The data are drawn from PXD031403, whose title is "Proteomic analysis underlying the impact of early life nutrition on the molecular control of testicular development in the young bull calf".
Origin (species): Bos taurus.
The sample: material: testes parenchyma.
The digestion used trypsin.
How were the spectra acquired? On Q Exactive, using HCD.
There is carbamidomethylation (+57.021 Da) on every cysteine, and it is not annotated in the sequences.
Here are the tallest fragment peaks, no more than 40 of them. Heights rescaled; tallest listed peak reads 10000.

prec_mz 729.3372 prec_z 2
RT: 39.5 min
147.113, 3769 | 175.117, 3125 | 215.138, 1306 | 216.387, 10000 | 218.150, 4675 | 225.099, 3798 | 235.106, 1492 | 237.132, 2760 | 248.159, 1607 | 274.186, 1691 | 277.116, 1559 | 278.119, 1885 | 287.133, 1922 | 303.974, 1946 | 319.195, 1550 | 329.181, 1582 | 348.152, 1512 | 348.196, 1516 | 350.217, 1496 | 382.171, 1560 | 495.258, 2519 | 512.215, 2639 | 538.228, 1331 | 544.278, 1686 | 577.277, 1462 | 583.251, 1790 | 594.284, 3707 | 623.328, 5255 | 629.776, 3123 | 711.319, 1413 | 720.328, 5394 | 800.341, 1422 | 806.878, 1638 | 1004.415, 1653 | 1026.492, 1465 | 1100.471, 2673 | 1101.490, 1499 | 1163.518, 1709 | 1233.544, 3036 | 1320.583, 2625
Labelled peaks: y1 at 147.11; b2 at 225.10; y2 at 248.16; b3-H2O at 278.12; y3 at 319.20; y5 at 577.28; precursor-H2O^2 at 720.33; y11 at 1233.54; y12 at 1320.58
Proposed peptide: HSAEGNWVEEATK
Reliability: 0.99
Elemental formula: C62H92N18O23; Monoisotopic mass: 1456.6583 Da; Precursor error: +1.1 ppm; Backbone bonds with an ion: 6 of 12; Protein: Dynein axonemal light chain 1 (DNAL1, Q2KID4); Residues: 156-168; Precursor neutral mass: 1456.660 Da; Order not fixed by the main ion series: A3-V8